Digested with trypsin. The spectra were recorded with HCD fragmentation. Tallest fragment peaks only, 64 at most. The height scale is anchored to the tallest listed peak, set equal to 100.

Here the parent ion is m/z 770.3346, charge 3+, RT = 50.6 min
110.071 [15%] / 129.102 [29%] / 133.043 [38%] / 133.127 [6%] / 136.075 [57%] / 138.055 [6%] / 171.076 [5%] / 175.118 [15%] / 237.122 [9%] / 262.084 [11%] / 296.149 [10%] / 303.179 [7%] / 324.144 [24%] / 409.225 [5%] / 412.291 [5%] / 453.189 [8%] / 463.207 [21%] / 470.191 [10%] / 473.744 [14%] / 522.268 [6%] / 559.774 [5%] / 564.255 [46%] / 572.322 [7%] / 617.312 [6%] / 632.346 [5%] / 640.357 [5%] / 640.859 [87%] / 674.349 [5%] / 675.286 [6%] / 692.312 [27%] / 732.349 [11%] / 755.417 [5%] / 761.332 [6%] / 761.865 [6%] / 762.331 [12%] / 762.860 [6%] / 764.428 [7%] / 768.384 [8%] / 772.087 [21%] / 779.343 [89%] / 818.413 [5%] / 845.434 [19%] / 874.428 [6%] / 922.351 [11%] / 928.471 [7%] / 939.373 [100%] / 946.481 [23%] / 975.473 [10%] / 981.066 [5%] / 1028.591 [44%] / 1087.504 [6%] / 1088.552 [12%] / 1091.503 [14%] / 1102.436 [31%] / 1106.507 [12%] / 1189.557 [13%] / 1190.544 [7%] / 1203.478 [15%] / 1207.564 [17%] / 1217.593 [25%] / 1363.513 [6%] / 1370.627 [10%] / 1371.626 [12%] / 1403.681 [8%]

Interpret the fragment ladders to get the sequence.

With a charge of 3+, the precursor at m/z 770.3346 amounts to 2307.982 Da as a neutral molecule.

Reading from the C-terminal end, the y series starts at water plus a proton (19.018):
y1 175.118: +156.100 = R
y2 303.179: +128.061 = Q
y3 463.207: +160.028 = C(+57.02)
y4 564.255: +101.048 = T
y5 692.312: +128.057 = Q
y6 779.343: +87.031 = S
y7 939.373: +160.030 = C(+57.02)
y8 1102.436: +163.063 = Y
y9 1203.478: +101.042 = T
y10 1363.513: +160.035 = C(+57.02)
Beyond the last y ion, up to the whole peptide (MH+): 945.48 = a stretch of undetermined residues

b-ion series, N-terminus onward, starting at 1.007 (a proton):
b(n) 412.291: +411.284 = a stretch of undetermined residues
b(n) 572.322: +160.031 = C(+57.02)
b(n) 732.349: +160.027 = C(+57.02)
b(n) 845.434: +113.085 = L/I
b(n) 946.481: +101.047 = T
b(n) 1106.507: +160.026 = C(+57.02)
b(n) 1207.564: +101.057 = T
b(n) 1370.627: +163.063 = Y

Result: [411.284]C[+57.0215]C[+57.0215]LTC[+57.0215]TYC[+57.0215]SQTC[+57.0215]QR, incomplete where a mass is shown. Read L as L or I.

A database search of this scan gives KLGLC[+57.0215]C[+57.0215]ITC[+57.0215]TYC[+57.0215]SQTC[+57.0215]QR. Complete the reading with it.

411.284 = KLGL (calculated 411.285)
Calculated mass 2307.989 Da; observed 2307.982 Da.

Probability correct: 99%
Fragment assignments:
  133.04 C(cam) immonium
  136.08 Y immonium
  175.12 y1+
  262.08 int(TC[+57.0215])
  303.18 y2+
  412.29 b4+
  463.21 y3+
  470.19 y7++
  473.74 b8++
  564.26 y4+
  572.32 b5+
  675.29 y5-NH3+
  692.31 y5+
  732.35 b6+
  761.33 y6-H2O+
  779.34 y6+
  845.43 b7+
  922.35 y7-NH3+
  928.47 b8-H2O+
  939.37 y7+
  946.48 b8+
  1102.44 y8+
  1106.51 b9+
  1189.56 b10-H2O+
  1203.48 y9+
  1207.56 b10+
  1363.51 y10+
  1370.63 b11+
  1371.63 b11+ isotope